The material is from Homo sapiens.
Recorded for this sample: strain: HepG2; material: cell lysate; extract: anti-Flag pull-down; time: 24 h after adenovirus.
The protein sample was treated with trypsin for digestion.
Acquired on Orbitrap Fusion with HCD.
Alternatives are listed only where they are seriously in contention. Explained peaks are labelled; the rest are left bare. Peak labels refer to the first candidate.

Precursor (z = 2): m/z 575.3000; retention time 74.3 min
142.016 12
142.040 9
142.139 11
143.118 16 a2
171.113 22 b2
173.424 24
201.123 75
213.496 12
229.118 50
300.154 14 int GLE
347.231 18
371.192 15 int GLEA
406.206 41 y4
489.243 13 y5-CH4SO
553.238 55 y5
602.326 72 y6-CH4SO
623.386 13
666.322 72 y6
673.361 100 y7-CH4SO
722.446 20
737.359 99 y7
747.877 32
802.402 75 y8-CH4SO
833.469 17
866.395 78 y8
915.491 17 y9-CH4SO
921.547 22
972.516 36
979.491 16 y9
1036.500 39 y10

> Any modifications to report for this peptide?
Yep: oxidation on M7.

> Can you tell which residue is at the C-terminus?
That is arginine (R).

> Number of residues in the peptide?
The peptide is 11 residues long.

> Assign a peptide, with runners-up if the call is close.
- LGLEALM[Oxidation]SSGR, 99%

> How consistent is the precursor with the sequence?
Theory gives m/z 575.3003; the error is then -0.4 ppm.

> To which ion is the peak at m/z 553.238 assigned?
m/z 553.238 corresponds to y5, i.e. the last 5 residues (MSSGR), charge 1+.

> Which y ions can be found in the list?
y4, y5, y6, y7, y8, y9 and y10.

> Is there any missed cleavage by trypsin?
The peptide contains none.